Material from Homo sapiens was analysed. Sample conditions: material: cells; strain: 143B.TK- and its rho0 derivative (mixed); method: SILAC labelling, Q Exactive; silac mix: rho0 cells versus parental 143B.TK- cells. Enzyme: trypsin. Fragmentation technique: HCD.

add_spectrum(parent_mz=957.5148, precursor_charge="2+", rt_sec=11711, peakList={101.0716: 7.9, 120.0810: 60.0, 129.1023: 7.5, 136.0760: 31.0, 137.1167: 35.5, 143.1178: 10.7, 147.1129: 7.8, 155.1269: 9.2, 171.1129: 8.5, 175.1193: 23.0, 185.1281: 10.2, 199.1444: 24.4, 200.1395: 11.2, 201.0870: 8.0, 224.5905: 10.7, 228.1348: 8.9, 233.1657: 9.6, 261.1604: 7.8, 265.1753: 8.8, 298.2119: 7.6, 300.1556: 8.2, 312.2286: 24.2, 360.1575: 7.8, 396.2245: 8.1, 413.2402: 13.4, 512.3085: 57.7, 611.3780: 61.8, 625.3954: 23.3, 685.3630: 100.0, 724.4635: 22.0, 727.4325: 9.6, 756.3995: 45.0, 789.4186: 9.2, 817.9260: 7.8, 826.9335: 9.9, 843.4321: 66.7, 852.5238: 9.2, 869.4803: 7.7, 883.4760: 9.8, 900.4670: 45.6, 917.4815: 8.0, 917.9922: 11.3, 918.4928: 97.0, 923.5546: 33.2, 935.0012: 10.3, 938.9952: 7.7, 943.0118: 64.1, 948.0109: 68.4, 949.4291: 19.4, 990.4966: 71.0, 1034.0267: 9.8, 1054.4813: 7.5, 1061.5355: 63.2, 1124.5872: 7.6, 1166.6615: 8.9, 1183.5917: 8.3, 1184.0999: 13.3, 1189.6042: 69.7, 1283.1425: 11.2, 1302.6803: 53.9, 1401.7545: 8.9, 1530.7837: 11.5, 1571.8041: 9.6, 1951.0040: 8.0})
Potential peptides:
1. VVLAEVIQAFSAPENAVR as its M+1 isotope: fairly confident, 90%
Modified residues: none
Calculated mass: 1912.0418 Da
Share of listed intensity explained: 57%
Neutral mass: 1913.015 Da (M+1 peak)
Peaks accounted for:
175.1193  y1
685.3630  y6
756.3995  y7
843.4321  y8
990.4966  y9
1061.5355  y10
1189.6042  y11
1302.6803  y12
1401.7545  y13
1530.7837  y14
199.1444  b2
312.2286  b3
512.3085  b5
611.3780  b6
724.4635  b7
852.5238  b8
923.5546  b9
143.1178  internal AV-CO
171.1129  internal AV
185.1281  internal LA
201.0870  internal AE
300.1556  internal AEV
413.2402  internal VLAE
101.0716  immonium Q
120.0810  immonium F